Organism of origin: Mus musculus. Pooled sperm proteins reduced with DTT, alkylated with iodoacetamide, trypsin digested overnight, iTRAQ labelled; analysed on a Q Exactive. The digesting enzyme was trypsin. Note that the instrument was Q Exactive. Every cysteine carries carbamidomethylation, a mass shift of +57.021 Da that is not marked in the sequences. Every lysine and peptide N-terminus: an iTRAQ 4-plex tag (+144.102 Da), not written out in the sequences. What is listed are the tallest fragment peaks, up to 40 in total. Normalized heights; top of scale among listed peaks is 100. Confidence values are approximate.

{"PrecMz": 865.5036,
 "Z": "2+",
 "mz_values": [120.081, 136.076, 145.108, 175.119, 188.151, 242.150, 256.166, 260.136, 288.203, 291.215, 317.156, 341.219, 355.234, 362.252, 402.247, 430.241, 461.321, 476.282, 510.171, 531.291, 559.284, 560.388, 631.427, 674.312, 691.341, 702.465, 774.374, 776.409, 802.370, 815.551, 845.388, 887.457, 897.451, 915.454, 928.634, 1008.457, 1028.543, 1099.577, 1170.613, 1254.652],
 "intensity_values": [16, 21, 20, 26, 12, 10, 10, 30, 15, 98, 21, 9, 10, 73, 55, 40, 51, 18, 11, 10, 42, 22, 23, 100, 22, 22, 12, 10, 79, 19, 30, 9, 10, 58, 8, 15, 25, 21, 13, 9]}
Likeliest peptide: DGLEDQLLAAVVAK
Est. probability: 99%
Mods: only the fixed ones
Formula: C71[13C]6H132N18[15N]2O24
Monoisotopic mass: 1728.9865 Da
Cleavages seen: 13 of 13
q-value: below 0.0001
Protein: Dynein axonemal heavy chain 17 (Dnah17, Q69Z23)
Residues: 3540-3553
Observed mass: 1728.993 Da
Assigned peaks:
  291.215 y1+
  362.252 y2+
  461.321 y3+
  560.388 y4+
  631.427 y5+
  702.465 y6+
  815.551 y7+
  928.634 y8+
  260.136 b1+
  317.156 b2+
  430.241 b3+
  559.284 b4+
  674.312 b5+
  802.370 b6+
  915.454 b7+
  1028.543 b8+
  1099.577 b9+
  1170.613 b10+
  897.451 b7-H2O+
  402.247 a3+
  531.291 a4+
  774.374 a6+
  887.457 a7+
  242.150 QL internal
  256.166 LAA internal
  341.219 AAVV internal
  355.234 QLL internal
  145.108 cleaved tag